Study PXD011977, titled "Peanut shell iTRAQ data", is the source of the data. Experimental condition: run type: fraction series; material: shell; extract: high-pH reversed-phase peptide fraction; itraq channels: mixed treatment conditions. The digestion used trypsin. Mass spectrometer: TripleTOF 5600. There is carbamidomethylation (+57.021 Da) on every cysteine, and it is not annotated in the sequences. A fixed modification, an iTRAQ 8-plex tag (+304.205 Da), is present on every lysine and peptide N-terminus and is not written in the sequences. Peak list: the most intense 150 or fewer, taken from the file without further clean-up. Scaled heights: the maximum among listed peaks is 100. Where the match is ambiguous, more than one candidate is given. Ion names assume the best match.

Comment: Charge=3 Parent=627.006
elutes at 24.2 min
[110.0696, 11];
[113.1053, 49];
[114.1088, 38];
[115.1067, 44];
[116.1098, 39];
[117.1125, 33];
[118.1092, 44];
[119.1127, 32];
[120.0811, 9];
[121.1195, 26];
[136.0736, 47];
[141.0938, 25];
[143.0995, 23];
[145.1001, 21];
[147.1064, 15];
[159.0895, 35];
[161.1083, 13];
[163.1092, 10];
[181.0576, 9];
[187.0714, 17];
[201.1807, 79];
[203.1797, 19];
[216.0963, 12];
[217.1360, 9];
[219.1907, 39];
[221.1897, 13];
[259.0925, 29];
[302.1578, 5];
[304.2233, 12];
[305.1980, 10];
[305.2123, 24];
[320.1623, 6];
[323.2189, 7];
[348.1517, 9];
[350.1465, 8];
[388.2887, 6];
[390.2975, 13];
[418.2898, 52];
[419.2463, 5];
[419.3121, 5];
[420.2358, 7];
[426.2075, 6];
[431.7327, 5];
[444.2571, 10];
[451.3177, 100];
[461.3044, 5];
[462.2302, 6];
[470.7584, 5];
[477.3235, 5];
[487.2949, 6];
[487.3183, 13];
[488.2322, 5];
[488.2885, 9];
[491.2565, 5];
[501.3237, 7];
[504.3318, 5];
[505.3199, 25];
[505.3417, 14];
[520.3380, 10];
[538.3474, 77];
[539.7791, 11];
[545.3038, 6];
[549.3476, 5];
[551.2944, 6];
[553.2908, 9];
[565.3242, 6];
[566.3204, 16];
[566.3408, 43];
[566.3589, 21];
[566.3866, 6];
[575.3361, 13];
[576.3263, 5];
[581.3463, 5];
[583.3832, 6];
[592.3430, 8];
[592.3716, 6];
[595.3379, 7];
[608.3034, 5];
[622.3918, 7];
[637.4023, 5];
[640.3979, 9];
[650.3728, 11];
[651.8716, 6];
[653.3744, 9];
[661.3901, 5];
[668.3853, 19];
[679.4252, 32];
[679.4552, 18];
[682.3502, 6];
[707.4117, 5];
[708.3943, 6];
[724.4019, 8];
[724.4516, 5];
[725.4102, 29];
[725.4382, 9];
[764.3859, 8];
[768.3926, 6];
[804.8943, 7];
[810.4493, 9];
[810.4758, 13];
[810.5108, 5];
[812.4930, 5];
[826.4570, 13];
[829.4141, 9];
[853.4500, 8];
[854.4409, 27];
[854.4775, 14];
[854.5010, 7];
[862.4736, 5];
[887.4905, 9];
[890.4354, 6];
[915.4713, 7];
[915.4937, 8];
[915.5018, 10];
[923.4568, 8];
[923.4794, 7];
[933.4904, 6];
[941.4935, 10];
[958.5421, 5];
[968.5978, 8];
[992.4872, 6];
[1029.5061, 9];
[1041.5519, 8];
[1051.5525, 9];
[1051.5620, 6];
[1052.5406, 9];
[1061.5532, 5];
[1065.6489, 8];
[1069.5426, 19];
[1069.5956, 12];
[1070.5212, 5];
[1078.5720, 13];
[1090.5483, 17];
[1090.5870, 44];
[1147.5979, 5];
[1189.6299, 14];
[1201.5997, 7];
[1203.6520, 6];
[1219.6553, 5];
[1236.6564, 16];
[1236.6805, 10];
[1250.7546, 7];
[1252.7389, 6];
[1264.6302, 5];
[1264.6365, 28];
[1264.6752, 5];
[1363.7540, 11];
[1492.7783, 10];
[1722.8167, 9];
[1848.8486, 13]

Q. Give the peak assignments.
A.
mz,ion
113.11,reporter
114.11,reporter
115.11,reporter
116.11,reporter
117.11,reporter
118.11,reporter
119.11,reporter
121.12,reporter
136.07,imm(Y)
305.21,tag ion
390.30,a1+
418.29,b1+
451.32,y1+
477.32,a2+
487.32,b2-H2O+
505.32,b2+
566.34,y2+
640.40,a3+
650.37,b3-H2O+
668.39,b3+
679.43,y3+
707.41,b4-H2O+
725.41,b4+
810.48,y4+
826.46,a5+
854.44,b5+
923.48,b6-H2O+
941.49,b6+
1041.55,a7+
1051.55,b7-H2O+
1052.54,b7-NH3+
1069.54,b7+

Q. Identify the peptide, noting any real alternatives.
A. LSYGESQMLDK, very high

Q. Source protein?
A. V-type proton ATPase subunit (Ahy_A04g017692, A0A444ZQB2), residues 281 to 291.

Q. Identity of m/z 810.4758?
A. mz=810.4758; ion=y4+; description=the last 4 residues (MLDK), charge 1+

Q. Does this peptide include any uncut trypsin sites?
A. No missed sites.

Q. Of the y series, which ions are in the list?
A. y1, y2, y3 and y4.